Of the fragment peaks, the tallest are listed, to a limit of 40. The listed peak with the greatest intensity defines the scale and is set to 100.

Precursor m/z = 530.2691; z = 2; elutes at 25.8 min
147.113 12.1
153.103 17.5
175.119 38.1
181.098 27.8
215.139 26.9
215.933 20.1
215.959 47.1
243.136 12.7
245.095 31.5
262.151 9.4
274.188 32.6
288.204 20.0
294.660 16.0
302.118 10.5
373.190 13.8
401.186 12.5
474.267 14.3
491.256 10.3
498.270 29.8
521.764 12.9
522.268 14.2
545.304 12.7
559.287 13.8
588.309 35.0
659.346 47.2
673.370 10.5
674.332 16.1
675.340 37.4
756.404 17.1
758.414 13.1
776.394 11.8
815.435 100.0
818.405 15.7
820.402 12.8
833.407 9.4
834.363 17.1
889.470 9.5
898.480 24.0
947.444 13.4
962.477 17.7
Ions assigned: y1 175.119; y2 274.188; y4 474.267; y5 545.304; y6 659.346; y7 758.414; y8 815.435; y9 962.477; b2 245.095; b3 302.118; b4 401.186; y9-CH4SO 898.480; b2-CH4SO 181.098; b6-CH4SO 522.268; a4 373.190; precursor-CH4SO++ 498.270
Top hit: PM(ox)GVNAAEVR
Assignment confidence: 90%
Alternative assignments: M(ox)PRAPRC(cam)R (confidence 5%)
More than one sequence is compatible with the scan.
Theoretical neutral mass: 1058.5179 Da; Precursor mass error: +5.4 ppm; Observed mass: 1058.524 Da; Order taken from the database: A7-E8

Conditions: The sample material stems from Bos taurus. Conditions of this sample: material: hypothalamic arcuate nucleus. Digested with trypsin. MS2 spectra: HCD, acquired on Q Exactive HF.